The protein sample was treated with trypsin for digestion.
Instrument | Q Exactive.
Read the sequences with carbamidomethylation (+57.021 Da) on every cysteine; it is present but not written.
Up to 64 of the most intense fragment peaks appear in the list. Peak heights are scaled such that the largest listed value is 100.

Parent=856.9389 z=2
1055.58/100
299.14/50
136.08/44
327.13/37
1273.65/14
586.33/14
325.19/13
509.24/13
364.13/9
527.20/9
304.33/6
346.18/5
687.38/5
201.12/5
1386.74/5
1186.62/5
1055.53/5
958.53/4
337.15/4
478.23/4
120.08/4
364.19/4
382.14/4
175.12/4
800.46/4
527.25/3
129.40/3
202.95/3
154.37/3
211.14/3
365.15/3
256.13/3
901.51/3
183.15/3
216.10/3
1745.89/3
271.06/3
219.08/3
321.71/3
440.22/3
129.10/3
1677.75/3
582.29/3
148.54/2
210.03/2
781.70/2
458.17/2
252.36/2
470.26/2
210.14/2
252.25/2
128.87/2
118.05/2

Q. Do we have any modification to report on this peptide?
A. No, none.

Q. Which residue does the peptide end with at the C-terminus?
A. Arginine, i.e. R.

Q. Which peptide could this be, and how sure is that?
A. YYLSMPGTITPQSVR, 99%

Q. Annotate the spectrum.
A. 136.08 (imm(Y)); 175.12 (y1); 201.12 (internal LS); 216.10 (internal QS); 219.08 (internal SM); 256.13 (internal PGT); 299.14 (a2); 327.13 (b2); 346.18 (internal YLS-H2O); 364.19 (internal YLS); 440.22 (b3); 470.26 (internal PGTIT); 509.24 (b4-H2O); 527.25 (b4); 586.33 (y5); 687.38 (y6); 800.46 (y7); 901.51 (y8); 958.53 (y9); 1055.58 (y10); 1186.62 (y11); 1273.65 (y12); 1386.74 (y13)